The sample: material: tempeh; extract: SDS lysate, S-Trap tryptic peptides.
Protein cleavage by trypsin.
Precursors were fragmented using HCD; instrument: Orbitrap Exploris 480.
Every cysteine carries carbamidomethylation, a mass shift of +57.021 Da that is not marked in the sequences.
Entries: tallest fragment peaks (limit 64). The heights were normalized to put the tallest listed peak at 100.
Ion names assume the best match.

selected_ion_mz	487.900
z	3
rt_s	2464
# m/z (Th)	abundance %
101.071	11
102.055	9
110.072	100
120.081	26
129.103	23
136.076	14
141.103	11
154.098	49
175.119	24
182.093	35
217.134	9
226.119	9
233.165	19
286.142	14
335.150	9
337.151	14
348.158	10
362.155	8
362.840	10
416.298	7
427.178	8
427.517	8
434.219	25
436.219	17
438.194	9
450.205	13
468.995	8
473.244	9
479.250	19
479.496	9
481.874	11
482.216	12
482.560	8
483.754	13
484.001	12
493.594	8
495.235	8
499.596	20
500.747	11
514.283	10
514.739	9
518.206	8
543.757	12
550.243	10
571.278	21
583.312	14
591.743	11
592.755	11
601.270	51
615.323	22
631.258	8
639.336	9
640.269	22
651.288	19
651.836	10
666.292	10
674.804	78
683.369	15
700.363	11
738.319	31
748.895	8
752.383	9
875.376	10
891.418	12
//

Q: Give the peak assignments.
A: y1 = 175.119; y2 = 335.150; y3 = 434.219; y4 = 571.278; y4(2+) = 286.142; y8(2+) = 543.757; y8(3+) = 362.840; y9(2+) = 601.270; y10(2+) = 674.804; y10(3+) = 450.205; b7 = 891.418; b8(2+) = 514.739; y9-NH3(2+) = 592.755; y10-NH3(2+) = 666.292; b4-H2O = 514.283; a2 = 233.165; immonium Q = 101.071; immonium H = 110.072; immonium F = 120.081

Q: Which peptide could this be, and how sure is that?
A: LFDRQCAHVCR
Confidence in the match: 0.99